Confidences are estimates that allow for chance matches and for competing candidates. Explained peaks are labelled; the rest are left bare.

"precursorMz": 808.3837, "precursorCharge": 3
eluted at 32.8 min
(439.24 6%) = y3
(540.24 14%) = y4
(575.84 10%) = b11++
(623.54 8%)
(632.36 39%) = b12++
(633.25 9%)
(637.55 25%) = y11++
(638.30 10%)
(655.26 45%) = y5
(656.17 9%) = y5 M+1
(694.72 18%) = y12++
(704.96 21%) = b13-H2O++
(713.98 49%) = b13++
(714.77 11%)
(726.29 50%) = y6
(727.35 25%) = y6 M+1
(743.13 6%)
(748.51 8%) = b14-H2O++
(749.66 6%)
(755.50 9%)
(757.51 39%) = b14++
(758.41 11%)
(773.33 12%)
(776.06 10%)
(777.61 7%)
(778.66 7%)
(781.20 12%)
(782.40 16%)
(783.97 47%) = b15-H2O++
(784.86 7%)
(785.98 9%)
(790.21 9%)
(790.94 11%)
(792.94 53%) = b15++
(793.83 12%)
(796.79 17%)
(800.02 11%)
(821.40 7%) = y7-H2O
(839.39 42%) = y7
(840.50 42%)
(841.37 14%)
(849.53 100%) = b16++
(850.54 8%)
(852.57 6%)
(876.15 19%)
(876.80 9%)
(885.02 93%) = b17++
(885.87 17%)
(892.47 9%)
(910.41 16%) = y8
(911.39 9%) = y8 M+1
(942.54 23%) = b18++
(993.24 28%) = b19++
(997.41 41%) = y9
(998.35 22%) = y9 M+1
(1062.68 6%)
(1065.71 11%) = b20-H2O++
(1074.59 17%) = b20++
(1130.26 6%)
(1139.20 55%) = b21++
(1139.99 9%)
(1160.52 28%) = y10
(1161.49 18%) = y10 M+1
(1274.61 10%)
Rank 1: NHEVSPIGSNDLYSALADTYEK, very high, 99%
Modified residues: none; Molecular formula: C105H159N27O39; Calculated monoisotopic mass: 2422.1288 Da; Precursor mass error: +0.2 ppm; Intensity explained: 73%; Backbone bonds with an ion: 12 of 21; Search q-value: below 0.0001; Measured neutral mass: 2422.129 Da; Residues whose order the peaks leave open: N1-N10

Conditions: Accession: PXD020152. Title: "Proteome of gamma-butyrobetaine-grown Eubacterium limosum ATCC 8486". Source organism: Eubacterium limosum. Digestion: trypsin. Acquisition was done on Orbitrap Fusion. Expect fragment mass errors of up to 0.5 m/z.